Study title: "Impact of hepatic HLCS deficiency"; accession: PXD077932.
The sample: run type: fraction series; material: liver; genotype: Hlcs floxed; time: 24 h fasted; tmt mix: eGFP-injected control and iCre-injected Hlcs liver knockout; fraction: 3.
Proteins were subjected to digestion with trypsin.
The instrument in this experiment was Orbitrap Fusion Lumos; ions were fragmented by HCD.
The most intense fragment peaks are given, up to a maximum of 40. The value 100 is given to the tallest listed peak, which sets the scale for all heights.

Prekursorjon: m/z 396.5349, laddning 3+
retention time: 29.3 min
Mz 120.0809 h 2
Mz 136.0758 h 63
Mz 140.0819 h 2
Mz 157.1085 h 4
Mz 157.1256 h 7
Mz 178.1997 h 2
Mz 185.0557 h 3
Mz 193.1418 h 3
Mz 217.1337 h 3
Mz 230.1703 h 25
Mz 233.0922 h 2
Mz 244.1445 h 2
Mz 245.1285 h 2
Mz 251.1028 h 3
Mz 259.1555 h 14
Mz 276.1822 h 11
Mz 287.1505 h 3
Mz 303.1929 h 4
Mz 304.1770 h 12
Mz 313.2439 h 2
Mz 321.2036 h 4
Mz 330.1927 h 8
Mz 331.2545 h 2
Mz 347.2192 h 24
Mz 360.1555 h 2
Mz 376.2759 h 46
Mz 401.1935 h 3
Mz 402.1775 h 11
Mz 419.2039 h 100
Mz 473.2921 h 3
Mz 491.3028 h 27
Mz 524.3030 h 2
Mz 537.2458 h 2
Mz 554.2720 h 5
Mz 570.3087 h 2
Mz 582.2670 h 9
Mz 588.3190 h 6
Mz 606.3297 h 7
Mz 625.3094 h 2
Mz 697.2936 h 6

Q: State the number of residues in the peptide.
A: It contains 7 residues.

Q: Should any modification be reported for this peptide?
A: Yes. Modification entry: a TMT 6/10/11-plex tag on K7.

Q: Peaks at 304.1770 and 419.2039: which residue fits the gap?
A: The gap equals 115.0269 and corresponds to aspartate (D), which has a residue mass of 115.0269.

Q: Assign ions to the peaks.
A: 120.0809 (immonium F); 136.0758 (immonium Y); 230.1703 (whole tag); 276.1822 (a(2)); 287.1505 (b(2)-17); 304.1770 (b(2)); 376.2759 (y(1)); 401.1935 (b(3)-18); 402.1775 (b(3)-17); 419.2039 (b(3)); 473.2921 (y(2)-18); 491.3028 (y(2)); 554.2720 (a(4)); 582.2670 (b(4)); 588.3190 (y(3)-18); 606.3297 (y(3)); 697.2936 (b(5))

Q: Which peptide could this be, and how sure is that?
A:
* RFDYDDK(tmt) [99%]

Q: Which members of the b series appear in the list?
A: b2, b3, b4 and b5.

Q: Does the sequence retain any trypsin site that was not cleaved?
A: The enzyme failed to cut after R1, giving a count of 1.